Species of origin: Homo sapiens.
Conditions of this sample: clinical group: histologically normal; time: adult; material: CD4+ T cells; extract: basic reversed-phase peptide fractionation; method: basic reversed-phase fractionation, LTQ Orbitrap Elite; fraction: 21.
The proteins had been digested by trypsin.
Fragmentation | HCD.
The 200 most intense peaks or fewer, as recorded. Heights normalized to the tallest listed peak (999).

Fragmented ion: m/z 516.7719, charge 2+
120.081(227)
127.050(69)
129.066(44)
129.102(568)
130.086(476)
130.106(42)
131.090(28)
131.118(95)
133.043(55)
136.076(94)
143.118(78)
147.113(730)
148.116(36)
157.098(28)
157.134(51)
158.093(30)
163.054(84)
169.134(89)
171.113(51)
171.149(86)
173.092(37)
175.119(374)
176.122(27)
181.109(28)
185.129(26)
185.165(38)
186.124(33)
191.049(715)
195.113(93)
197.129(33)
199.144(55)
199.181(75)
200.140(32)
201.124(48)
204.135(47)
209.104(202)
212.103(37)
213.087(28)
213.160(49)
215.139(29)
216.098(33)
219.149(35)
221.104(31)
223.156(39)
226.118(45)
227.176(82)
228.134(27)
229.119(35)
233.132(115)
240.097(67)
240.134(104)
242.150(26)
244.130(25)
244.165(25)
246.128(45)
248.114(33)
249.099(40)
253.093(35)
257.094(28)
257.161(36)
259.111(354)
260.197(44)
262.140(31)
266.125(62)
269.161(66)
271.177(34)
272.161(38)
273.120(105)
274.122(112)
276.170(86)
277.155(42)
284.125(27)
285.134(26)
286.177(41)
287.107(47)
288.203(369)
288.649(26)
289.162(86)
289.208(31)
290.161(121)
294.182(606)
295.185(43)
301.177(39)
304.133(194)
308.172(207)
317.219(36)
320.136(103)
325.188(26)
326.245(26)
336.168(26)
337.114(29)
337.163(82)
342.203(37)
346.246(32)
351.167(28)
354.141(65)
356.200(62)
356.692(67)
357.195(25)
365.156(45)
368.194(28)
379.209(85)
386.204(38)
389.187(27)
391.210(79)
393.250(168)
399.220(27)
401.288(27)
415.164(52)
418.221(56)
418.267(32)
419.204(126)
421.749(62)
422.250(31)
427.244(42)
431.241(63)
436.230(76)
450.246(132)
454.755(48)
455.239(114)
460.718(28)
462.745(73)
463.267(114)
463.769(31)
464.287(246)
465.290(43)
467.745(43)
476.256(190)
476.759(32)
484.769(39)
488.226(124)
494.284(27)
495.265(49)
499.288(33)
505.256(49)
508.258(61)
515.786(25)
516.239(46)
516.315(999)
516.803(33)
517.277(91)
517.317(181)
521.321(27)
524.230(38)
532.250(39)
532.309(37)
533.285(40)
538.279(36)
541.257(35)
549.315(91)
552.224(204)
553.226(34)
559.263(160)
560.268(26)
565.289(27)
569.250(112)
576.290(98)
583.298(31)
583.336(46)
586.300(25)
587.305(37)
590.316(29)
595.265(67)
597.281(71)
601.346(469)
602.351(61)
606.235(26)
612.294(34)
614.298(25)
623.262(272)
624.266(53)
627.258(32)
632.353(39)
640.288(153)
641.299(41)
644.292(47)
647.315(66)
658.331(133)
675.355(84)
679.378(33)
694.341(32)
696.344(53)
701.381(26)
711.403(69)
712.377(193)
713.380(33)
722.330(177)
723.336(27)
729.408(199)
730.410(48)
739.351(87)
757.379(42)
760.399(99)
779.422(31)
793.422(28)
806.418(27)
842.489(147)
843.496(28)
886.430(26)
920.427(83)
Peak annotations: 147.113 [y1], 294.182 [y2], 393.250 [y3], 464.287 [y4], 601.346 [y5], 301.177 [y5^2+], 729.408 [y6], 842.489 [y7], 421.749 [y7^2+], 191.049 [b1], 304.133 [b2], 569.250 [b4], 640.288 [b5], 739.351 [b6], 886.430 [b7], 129.102 [y1-H2O], 130.086 [y1-NH3], 276.170 [y2-H2O], 277.155 [y2-NH3], 712.377 [y6-NH3], 356.692 [y6-NH3^2+], 240.134 [b2-CH4SO], 368.194 [b3-CH4SO], 415.164 [b3-NH3], 505.256 [b4-CH4SO], 552.224 [b4-NH3], 576.290 [b5-CH4SO], 623.262 [b5-NH3], 675.355 [b6-CH4SO], 722.330 [b6-NH3], 163.054 [a1], 541.257 [a4], 612.294 [a5], 484.769 [precursor-CH4SO^2+], 508.258 [precursor-NH3^2+], 143.118 [int(AV-CO)], 171.113 [int(AV)], 181.109 [int(HA-CO)], 209.104 [int(HA)], 242.150 [int(IQ)], 266.125 [int(QH)], 308.172 [int(HAV)], 337.163 [int(QHA)], 379.209 [int(IQH)], 436.230 [int(QHAV)], 450.246 [int(IQHA)], 455.239 [int(HAVF)], 120.081 [imm. F], 130.106 [y1-H2O isotope], 131.090 [y1-NH3 isotope], 148.116 [y1 isotope], 295.185 [y2 isotope], 357.195 [y6-NH3^2+ isotope], 422.250 [y7^2+ isotope], 465.290 [y4 isotope], 553.226 [b4-NH3 isotope], 602.351 [y5 isotope], 624.266 [b5-NH3 isotope], 713.380 [y6-NH3 isotope], 723.336 [b6-NH3 isotope], 730.410 [y6 isotope], 843.496 [y7 isotope]
Interpretation: [+43.0058]-M[+15.9949]IQHAVFK
Estimated confidence: highly likely
PTMs: carbamylation on the N-terminus and oxidation on M1
Molecular formula: C46H73N13O12S
Calculated monoisotopic mass: 1031.5222 Da
Precursor error: +6.8 ppm
Share of listed intensity explained: 49%
Protein: Signal recognition particle subunit SRP54 (SRP54, P61011)
Position in protein: 74-81
Protein's organism: Homo sapiens
Measured neutral mass: 1031.529 Da